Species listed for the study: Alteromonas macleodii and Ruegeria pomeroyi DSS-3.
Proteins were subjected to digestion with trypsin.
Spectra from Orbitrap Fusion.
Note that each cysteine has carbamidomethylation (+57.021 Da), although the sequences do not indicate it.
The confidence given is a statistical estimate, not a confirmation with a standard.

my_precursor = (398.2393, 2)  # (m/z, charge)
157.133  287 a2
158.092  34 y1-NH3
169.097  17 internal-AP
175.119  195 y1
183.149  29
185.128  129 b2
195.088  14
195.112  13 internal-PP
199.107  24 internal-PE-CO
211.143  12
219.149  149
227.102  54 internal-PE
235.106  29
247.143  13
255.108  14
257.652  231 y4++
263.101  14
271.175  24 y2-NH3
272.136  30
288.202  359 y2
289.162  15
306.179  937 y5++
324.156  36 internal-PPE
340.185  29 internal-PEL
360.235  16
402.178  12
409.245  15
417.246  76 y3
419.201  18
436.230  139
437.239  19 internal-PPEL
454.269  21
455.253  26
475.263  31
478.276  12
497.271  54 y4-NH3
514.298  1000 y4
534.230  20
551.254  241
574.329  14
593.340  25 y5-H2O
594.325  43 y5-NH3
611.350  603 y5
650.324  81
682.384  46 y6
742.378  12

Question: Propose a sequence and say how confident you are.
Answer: LAPPELR
Confidence: confident

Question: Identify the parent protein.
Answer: glutathione transferase (SPO1257, Q5LU03, Ruegeria pomeroyi), residues 39 to 45.

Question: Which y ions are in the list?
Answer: y1, y2, y3, y4, y5 and y6.

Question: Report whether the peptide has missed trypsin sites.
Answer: None present.